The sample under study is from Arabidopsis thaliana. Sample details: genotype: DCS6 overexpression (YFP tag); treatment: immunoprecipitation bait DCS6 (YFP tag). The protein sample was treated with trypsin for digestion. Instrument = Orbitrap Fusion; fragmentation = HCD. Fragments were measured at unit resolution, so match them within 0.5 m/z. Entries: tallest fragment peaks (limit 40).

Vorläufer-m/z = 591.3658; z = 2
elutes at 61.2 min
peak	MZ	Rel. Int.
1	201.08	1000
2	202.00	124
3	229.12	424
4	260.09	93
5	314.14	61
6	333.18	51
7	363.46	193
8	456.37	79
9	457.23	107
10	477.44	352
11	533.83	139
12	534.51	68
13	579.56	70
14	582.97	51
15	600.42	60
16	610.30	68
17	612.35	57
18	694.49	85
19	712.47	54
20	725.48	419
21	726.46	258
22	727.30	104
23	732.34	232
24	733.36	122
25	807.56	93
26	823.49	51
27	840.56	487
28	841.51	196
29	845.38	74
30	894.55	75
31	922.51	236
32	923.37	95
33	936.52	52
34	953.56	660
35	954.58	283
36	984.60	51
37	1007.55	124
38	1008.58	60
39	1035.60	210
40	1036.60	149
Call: DILDLRPVIK
Reliability: 99%
Other possibilities: nothing close
Modifications: none
Chemical formula: C54H96N14O15
Monoisotopic mass: 1180.7180 Da
Error: -0.8 ppm
Peptide ends: one end was not made by the enzyme
Fragment matches: a2 at 201.08 | y8 at 953.56 | y7 at 840.56 | b2 at 229.12 | y6 at 725.48 | y8++ at 477.44 | y8 iso1 at 954.58 | b8 at 922.51 | b9 at 1035.60 | y7 iso1 at 841.51 | y6++ at 363.46 | b9 iso1 at 1036.60 | y9++ at 533.83 | b4 at 457.23 | b8 iso1 at 923.37 | y2 at 260.09 | y4 at 456.37 | a8 at 894.55 | a3 at 314.14 | y5 at 612.35 | y8-NH3 at 936.52